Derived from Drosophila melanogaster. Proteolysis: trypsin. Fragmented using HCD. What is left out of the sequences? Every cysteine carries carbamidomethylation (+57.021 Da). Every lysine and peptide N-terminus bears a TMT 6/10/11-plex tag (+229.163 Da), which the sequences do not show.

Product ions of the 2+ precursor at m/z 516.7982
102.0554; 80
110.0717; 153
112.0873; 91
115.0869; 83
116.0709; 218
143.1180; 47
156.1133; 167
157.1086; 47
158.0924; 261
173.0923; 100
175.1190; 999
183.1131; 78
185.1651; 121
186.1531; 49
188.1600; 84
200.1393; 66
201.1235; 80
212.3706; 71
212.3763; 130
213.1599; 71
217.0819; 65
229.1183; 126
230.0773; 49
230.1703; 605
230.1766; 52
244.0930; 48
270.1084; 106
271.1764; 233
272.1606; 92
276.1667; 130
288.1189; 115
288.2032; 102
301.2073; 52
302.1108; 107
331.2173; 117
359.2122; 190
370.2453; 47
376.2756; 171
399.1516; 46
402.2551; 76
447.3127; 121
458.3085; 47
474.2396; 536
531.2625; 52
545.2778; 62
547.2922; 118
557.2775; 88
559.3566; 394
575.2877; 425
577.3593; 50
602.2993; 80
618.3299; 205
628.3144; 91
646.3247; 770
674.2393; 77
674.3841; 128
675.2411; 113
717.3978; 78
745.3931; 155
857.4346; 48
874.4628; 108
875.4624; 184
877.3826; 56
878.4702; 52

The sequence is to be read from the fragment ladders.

The precursor m/z of 516.7982 at charge 2+ translates to a neutral mass of 1031.582 Da.

From the C-terminus, the y series, with water plus one proton (19.018) as its origin:
y1 175.1190: +156.1012 = R
y2 288.2032: +113.0842 = L/I
y4 458.3085: +170.1053 = a gap that fits A + V, or G + L/I (order open)
y5 559.3566: +101.0481 = T
y6 674.3841: +115.0275 = D
Remainder from the last y ion to MH+: 358.21 = E with the terminal +229.16

b series | from N-terminus | start H+ (1.007):
b1 359.2122: +358.2049 = E with the terminal +229.16
b2 474.2396: +115.0274 = D
b3 575.2877: +101.0481 = T
b4 646.3247: +71.0370 = A
b5 745.3931: +99.0684 = V
Gap from the last b ion to MH+ - H2O: 269.19 = a gap that fits L/I + R (order open)

EDTAVIR matches; calculated mass 1031.581 Da. Telling L from I takes more than these masses.

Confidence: firm, 99%
Matched peaks:
immonium E	102.0554
immonium R-NH3	112.0873
y1-H2O+	157.1086
y1-NH3+	158.0924
TA internal	173.0923
y1+	175.1190
VI-CO internal	185.1651
VI internal	213.1599
DT internal	217.0819
intact tag	230.1703
DTA-H2O internal	270.1084
y2-NH3+	271.1764
TAV internal	272.1606
DTA internal	288.1189
y2+	288.2032
a1+	331.2173
b1+	359.2122
y3-NH3+	370.2453
y4+	458.3085
b2+	474.2396
a3+	547.2922
b3-H2O+	557.2775
y5+	559.3566
b3+	575.2877
a4+	618.3299
b4-H2O+	628.3144
b4+	646.3247
y6+	674.3841
a5+	717.3978
b5+	745.3931